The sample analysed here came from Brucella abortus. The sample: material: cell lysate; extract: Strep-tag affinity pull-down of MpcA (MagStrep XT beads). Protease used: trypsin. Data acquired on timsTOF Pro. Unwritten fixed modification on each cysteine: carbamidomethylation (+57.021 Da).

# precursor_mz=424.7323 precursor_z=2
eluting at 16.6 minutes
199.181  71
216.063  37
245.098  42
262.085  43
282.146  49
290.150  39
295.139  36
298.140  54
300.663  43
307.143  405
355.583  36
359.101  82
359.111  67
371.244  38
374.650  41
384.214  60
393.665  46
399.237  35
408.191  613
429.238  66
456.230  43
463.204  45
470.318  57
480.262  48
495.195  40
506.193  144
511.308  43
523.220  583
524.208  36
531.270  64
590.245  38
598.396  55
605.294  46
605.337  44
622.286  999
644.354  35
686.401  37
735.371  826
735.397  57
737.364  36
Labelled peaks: 199.181 is a(2); 262.085 is internal-TC; 307.143 is y(2); 408.191 is y(3); 429.238 is internal-LVDT; 506.193 is y(4)-NH3; 523.220 is y(4); 622.286 is y(5); 735.371 is y(6)
Likeliest peptide: ILVDTCK - very high
Modified residues: only the fixed ones
Monoisotopic mass: 847.4473 Da
Precursor error: +3.2 ppm
Share of listed intensity explained: 72%
Bond coverage: 5 of 6
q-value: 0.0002
Precursor neutral mass: 847.450 Da
Order not fixed by the main ion series: C6-K7